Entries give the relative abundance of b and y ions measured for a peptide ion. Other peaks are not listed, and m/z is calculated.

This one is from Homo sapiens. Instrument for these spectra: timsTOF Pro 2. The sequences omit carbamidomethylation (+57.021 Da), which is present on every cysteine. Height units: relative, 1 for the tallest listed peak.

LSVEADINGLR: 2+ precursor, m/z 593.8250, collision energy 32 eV
mz[887.458] = 1.000 = y8
mz[758.416] = 0.921 = y7
mz[687.378] = 0.424 = y6
mz[986.527] = 0.358 = y9
mz[572.352] = 0.341 = y5
mz[1073.559] = 0.237 = y10
mz[300.192] = 0.232 = b3
mz[500.271] = 0.209 = b5
mz[1012.531] = 0.175 = b10
mz[459.267] = 0.119 = y4
mz[615.298] = 0.119 = b6
mz[429.234] = 0.117 = b4
mz[842.425] = 0.111 = b8
mz[728.383] = 0.098 = b7
mz[288.203] = 0.094 = y2
mz[345.224] = 0.066 = y3

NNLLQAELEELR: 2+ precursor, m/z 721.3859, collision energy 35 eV
mz[859.452] = 1.000 = y7
mz[987.511] = 0.699 = y8
mz[1100.595] = 0.691 = y9
mz[659.372] = 0.602 = y5
mz[342.177] = 0.508 = b3
mz[546.288] = 0.415 = y4
mz[788.415] = 0.403 = y6
mz[288.203] = 0.339 = y2
mz[1213.679] = 0.318 = y10
mz[1025.526] = 0.301 = b9
mz[417.246] = 0.288 = y3
mz[229.093] = 0.267 = b2
mz[654.357] = 0.267 = b6
mz[583.320] = 0.254 = b5
mz[455.261] = 0.242 = b4
mz[896.484] = 0.242 = b8
mz[783.400] = 0.195 = b7
mz[1327.722] = 0.182 = y11

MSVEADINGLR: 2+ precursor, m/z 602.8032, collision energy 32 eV
mz[758.416] = 1.000 = y7
mz[572.352] = 0.711 = y5
mz[887.458] = 0.552 = y8
mz[687.378] = 0.313 = y6
mz[345.224] = 0.300 = y3
mz[459.267] = 0.286 = y4
mz[219.080] = 0.256 = b2
mz[318.148] = 0.170 = b3
mz[1073.559] = 0.170 = y10
mz[447.191] = 0.165 = b4
mz[986.527] = 0.165 = y9
mz[746.339] = 0.110 = b7

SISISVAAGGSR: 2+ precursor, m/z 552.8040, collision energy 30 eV
mz[704.369] = 1.000 = y8
mz[904.485] = 0.542 = y10
mz[518.268] = 0.380 = y6
mz[617.337] = 0.210 = y7
mz[288.155] = 0.152 = b3
mz[447.231] = 0.132 = y5
mz[817.453] = 0.078 = y9
mz[376.194] = 0.077 = y4
mz[488.271] = 0.061 = b5
mz[658.377] = 0.047 = b7

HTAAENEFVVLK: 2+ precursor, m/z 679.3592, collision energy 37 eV
mz[753.316] = 1.000 = b7
mz[900.385] = 0.737 = b8
mz[1098.521] = 0.409 = b10
mz[239.114] = 0.364 = b2
mz[999.453] = 0.348 = b9
mz[260.197] = 0.338 = y2
mz[1119.604] = 0.332 = y10
mz[1220.652] = 0.301 = y11
mz[1048.567] = 0.288 = y9
mz[359.265] = 0.285 = y3
mz[510.231] = 0.280 = b5
mz[624.274] = 0.253 = b6
mz[605.402] = 0.217 = y5
mz[977.530] = 0.138 = y8
mz[458.334] = 0.130 = y4
mz[310.151] = 0.083 = b3
mz[1211.605] = 0.058 = b11
mz[381.188] = 0.053 = b4
mz[848.488] = 0.052 = y7
mz[734.445] = 0.031 = y6

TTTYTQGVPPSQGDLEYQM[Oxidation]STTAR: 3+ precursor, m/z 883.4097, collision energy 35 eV
mz[1091.508] = 1.000 = y20^2
mz[898.910] = 0.888 = y16^2
mz[810.377] = 0.672 = y7
mz[1046.515] = 0.621 = b10
mz[682.319] = 0.595 = y6
mz[973.441] = 0.526 = y8
mz[852.410] = 0.509 = b8
mz[535.283] = 0.500 = y5
mz[1318.627] = 0.241 = b13
mz[1102.483] = 0.086 = y9